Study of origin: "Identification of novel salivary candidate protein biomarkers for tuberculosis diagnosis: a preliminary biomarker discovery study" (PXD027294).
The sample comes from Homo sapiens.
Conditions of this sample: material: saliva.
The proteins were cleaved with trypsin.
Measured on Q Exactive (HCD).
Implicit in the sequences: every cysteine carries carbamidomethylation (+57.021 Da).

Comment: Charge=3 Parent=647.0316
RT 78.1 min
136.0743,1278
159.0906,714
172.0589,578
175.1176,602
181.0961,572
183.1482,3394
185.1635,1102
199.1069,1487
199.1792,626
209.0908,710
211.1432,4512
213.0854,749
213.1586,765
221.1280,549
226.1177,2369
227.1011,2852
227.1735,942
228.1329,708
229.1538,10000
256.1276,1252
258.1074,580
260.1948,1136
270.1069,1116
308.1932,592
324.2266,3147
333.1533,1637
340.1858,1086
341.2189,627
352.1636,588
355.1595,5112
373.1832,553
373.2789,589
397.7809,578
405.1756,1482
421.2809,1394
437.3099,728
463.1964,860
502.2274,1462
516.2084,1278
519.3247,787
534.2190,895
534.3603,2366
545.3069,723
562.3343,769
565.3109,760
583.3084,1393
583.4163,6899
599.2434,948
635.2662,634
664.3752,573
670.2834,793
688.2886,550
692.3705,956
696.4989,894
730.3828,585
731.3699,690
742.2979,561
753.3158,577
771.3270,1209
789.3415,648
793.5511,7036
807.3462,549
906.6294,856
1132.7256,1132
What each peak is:
260.1948,y2 +IK
373.2789,y3 +I
583.4163,y5 +PL
696.4989,y6 +L
793.5511,y7 +P
906.6294,y8 +L
1132.7256,y10 +PE
807.3462,b8
256.1276,b3-H2O
688.2886,b7-H2O
789.3415,b8-H2O
270.1069,internal-PDG
308.1932,internal-PLP
324.2266,internal-LPL
340.1858,internal-PEL
421.2809,internal-LPLP
437.3099,internal-LPLI
534.2190,internal-PDGYT
534.3603,internal-PLPLI
136.0743,imm Y
Plausible peptides:
1) ATTPDGYTPELPLPLIIK	0.90
Elemental formula: C91H147N19O27
Theoretical neutral mass: 1938.0714 Da
Matched intensity: 36%
Backbone bonds with an ion: 7 of 17
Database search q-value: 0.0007
Protein match: Desmocollin-2 (DSC2, Q02487)
Organism: Homo sapiens
Observed mass: 1938.073 Da
Specificity: one end was not made by the enzyme
Residues whose order the peaks leave open: A1-T8, P9-E10, P14-L15, I17-K18